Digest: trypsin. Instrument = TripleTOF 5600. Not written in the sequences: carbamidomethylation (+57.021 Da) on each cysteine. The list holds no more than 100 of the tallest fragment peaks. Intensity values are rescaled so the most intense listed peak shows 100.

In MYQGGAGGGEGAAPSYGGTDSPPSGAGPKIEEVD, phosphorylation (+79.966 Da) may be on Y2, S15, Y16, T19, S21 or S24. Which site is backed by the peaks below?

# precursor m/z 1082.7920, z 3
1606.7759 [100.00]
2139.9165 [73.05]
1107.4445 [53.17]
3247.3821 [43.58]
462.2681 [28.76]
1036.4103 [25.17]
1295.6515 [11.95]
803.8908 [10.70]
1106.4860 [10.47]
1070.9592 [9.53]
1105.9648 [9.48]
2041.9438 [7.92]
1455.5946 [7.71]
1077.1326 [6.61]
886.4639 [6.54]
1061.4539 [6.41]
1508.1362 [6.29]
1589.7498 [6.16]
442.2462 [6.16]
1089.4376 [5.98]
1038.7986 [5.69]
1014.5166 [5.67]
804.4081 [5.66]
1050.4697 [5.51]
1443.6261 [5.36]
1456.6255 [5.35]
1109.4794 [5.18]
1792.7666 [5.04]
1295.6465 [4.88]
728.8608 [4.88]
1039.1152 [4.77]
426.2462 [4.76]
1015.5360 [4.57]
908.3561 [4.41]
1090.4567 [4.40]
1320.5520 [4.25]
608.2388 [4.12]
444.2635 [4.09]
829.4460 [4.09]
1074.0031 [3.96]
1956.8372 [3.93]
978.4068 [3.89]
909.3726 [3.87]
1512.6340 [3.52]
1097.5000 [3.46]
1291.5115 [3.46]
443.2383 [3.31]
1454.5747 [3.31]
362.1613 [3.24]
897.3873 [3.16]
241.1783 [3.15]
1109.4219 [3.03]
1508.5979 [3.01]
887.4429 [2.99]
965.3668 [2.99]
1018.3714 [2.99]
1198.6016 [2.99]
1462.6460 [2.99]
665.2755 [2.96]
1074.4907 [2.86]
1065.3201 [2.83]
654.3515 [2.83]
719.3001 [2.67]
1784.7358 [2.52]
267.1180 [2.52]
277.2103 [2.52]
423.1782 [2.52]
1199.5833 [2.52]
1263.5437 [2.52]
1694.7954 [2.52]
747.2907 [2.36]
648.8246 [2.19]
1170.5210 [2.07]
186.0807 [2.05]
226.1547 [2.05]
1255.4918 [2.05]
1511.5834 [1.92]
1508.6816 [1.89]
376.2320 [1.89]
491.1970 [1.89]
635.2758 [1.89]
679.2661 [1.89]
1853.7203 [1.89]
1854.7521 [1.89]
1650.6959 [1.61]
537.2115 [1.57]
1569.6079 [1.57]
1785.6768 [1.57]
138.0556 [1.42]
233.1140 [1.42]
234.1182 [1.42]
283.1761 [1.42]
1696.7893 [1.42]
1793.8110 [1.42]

When tested against y14 at 1462.6460 and b20 at 1784.7358, the placement at S21 holds and the placement at T19 does not. y12 at 1198.6016 and y13 at 1295.6465 can be explained by S21 but not by S24. Localization to S21 is in line with b16 at 1454.5747, y14 at 1462.6460 and y18 at 1792.7666; localization to Y16 is not. The site is S21, that is, MYQGGAGGGEGAAPSYGGTDS[Phospho]PPSGAGPKIEEVD.

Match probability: 0.98
Peak annotations: 233.1140 y2, 362.1613 y3, 491.1970 y4, 829.4460 y7, 886.4639 y8, 1014.5166 y10, 1198.6016 y12, 1295.6465 y13, 1462.6460 y14, 1792.7666 y18, 978.4068 y19^2, 2139.9165 y21, 1105.9648 y22^2, 1039.1152 y33^3, 537.2115 b5, 608.2388 b6, 665.2755 b7, 908.3561 b10, 965.3668 b11, 1036.4103 b12, 1107.4445 b13, 1291.5115 b15, 1454.5747 b16, 1784.7358 b20, 1694.7954 y18-H3PO4, 2041.9438 y21-H3PO4, 1061.4539 y21-H2O^2, 1089.4376 b13-H2O, 1853.7203 b21-H3PO4, 267.1180 a2, 1263.5437 a15, 1077.1326 precursor-NH3^3, 283.1761 internal GPK